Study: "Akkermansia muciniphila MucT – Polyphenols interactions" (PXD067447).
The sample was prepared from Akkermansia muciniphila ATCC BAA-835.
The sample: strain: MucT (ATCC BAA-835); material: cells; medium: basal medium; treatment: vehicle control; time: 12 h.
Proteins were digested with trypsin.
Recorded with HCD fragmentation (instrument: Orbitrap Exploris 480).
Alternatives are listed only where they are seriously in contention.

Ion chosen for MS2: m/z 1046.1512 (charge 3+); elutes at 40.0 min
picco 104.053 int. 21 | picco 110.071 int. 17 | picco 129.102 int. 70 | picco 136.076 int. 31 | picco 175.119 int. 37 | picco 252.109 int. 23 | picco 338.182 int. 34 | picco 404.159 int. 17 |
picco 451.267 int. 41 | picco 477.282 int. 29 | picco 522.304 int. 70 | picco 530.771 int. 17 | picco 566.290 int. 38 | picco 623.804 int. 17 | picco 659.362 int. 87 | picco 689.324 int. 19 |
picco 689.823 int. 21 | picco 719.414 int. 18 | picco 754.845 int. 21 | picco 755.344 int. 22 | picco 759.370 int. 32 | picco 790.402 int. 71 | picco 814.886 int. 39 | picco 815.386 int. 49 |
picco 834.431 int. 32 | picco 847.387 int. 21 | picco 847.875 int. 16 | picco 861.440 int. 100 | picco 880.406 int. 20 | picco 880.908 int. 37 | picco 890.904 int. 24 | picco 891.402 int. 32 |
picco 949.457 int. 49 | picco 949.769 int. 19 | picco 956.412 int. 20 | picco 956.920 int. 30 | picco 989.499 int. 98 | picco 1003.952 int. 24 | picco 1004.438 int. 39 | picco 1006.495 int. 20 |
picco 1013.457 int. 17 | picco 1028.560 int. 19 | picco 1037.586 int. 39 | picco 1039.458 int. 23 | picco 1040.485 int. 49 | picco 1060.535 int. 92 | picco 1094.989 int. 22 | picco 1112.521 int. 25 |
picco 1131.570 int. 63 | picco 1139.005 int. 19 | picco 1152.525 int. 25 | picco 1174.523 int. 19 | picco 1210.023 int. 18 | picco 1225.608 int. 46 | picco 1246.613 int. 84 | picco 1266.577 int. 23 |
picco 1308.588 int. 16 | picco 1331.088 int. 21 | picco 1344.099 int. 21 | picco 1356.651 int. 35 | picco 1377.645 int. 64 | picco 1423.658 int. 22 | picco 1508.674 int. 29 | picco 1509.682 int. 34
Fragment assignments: 175.119 = y(1), 338.182 = y(2), 451.267 = y(3), 522.304 = y(4), 659.362 = y(5), 790.402 = y(6), 861.440 = y(7), 989.499 = y(8), 1060.535 = y(9), 530.771 = y(9)++, 1131.570 = y(10), 566.290 = y(10)++, 623.804 = y(11)++, 1377.645 = y(12), 689.324 = y(12)++, 1508.674 = y(13), 754.845 = y(13)++, 847.387 = y(15)++, 890.904 = y(16)++, 956.412 = y(17)++, 477.282 = b(4), 719.414 = b(6), 834.431 = b(7), 949.457 = b(8), 1112.521 = b(9), 1225.608 = b(10), 1356.651 = b(11), 814.886 = b(14)++, 880.406 = b(15)++, 1003.952 = y(18)-H2O++, 404.159 = MSGQ internal, 104.053 = M immonium, 110.071 = H immonium, 136.076 = Y immonium, 689.823 = y(12)++ isotope, 755.344 = y(13)++ isotope, 815.386 = b(14)++ isotope, 880.908 = b(15)++ isotope, 891.402 = y(16)++ isotope, 956.920 = y(17)++ isotope, 1509.682 = y(13) isotope
Possible peptides:
1. KYGKELDDYLMSGQMMDAAQAMHALYR (99%)
Modifications: none
Molecular formula: C135H210N36O42S4
Theoretical neutral mass: 3135.4286 Da
Cleavages seen: 21 of 26
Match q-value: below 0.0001
Precursor neutral mass: 3135.432 Da
Stretches of unproven order: K1-K4, E5-L6, G13-Q14